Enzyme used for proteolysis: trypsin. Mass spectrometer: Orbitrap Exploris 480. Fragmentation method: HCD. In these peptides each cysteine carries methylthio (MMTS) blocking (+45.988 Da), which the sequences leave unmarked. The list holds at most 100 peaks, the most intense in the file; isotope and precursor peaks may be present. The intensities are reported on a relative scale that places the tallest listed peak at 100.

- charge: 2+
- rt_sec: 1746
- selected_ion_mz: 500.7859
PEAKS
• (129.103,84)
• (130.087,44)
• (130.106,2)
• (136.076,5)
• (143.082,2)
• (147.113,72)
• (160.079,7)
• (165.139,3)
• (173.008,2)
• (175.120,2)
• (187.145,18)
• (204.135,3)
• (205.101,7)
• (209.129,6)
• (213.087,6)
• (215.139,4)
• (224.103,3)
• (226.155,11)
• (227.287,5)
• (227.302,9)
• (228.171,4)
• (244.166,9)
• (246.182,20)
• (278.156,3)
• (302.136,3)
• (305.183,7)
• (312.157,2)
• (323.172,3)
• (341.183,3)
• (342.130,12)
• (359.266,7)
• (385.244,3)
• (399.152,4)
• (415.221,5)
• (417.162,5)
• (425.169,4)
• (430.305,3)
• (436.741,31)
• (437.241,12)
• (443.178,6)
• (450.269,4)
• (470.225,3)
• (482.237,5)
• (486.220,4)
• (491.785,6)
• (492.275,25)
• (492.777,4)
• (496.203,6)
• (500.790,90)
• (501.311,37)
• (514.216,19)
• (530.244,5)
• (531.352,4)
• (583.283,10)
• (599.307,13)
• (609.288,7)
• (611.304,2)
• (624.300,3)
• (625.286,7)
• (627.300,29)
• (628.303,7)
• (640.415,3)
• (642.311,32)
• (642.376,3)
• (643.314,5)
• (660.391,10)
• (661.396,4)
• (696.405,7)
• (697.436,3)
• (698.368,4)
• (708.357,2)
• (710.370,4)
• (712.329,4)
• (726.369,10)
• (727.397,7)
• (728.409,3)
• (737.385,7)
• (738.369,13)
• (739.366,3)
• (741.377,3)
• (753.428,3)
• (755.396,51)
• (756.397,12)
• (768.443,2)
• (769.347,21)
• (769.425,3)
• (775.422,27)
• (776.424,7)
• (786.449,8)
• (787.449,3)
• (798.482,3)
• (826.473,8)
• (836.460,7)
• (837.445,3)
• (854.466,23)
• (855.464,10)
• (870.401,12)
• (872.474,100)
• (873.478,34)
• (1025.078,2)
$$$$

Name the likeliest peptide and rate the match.
KPDETALVK
Probability: 0.99

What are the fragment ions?
129.103 y1-H2O; 130.087 y1-NH3; 130.106 y1-H2O isotope; 147.113 y1; 209.129 b2-NH3; 213.087 int. PD; 226.155 b2; 228.171 y2-H2O; 246.182 y2; 302.136 int. ETA; 323.172 b3-H2O; 341.183 b3; 342.130 int. PDE; 359.266 y3; 385.244 int. TALV; 415.221 int. ETAL; 417.162 int. DETA; 430.305 y4; 436.741 y8++; 437.241 y8++ isotope; 443.178 int. PDET; 470.225 b4; 491.785 p-H2O++; 492.275 p-NH3++; 492.777 p-NH3++ isotope; 500.790 p++; 514.216 int. PDETA; 531.352 y5; 624.300 b6-H2O; 625.286 b6-NH3; 627.300 int. PDETAL; 628.303 int. PDETAL isotope; 642.311 b6; 643.314 b6 isotope; 660.391 y6; 661.396 y6 isotope; 727.397 a7; 737.385 b7-H2O; 738.369 b7-NH3; 739.366 b7-NH3 isotope; 755.396 b7; 756.397 b7 isotope; 775.422 y7; 776.424 y7 isotope; 826.473 a8; 836.460 b8-H2O; 854.466 b8; 855.464 b8 isotope; 872.474 y8; 873.478 y8 isotope

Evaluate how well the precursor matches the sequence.
Theoretical m/z = 500.7873, thus error = -2.8 ppm.

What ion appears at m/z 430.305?
The peak at m/z 430.305 is assigned to y4, which represents the last 4 residues (ALVK), charge 1+.

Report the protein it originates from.
Protease Do-like 10, mitochondrial (DEGP10, Q9FIV6), residues 395 to 403; it is shared, with other genes numbering 2.